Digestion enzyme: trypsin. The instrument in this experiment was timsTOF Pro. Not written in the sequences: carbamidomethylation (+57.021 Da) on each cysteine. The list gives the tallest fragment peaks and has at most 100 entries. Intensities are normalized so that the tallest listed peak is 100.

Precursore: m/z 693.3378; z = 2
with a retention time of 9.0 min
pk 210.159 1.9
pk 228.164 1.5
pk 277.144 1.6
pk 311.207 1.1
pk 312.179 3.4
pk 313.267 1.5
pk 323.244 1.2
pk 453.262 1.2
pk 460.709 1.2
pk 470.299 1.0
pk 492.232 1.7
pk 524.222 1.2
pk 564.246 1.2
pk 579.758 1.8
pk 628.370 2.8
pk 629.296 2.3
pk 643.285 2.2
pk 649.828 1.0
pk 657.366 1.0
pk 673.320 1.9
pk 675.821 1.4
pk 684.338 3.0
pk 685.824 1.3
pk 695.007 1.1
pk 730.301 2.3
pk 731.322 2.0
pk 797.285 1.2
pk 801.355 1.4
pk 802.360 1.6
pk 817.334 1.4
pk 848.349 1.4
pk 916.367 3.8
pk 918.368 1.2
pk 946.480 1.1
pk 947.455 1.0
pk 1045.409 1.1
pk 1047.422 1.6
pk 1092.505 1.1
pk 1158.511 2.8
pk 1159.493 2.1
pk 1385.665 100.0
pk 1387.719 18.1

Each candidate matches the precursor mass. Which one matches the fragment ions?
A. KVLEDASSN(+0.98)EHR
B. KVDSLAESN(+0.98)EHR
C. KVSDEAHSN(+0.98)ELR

The answer is A. Matching the b and y ions to the spectrum gives 9 for A, 5 for B and 3 for C.

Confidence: strong
Marked peaks: parent 1385.67, y8 916.37, y2 312.18, parent-H2O(2+) 684.34, y10 1158.51, y11(2+) 629.30, y5 643.29, b2-H2O 210.16, y10(2+) 579.76, a3 313.27, y7 801.36, b3-H2O 323.24, y9 1045.41, b4 470.30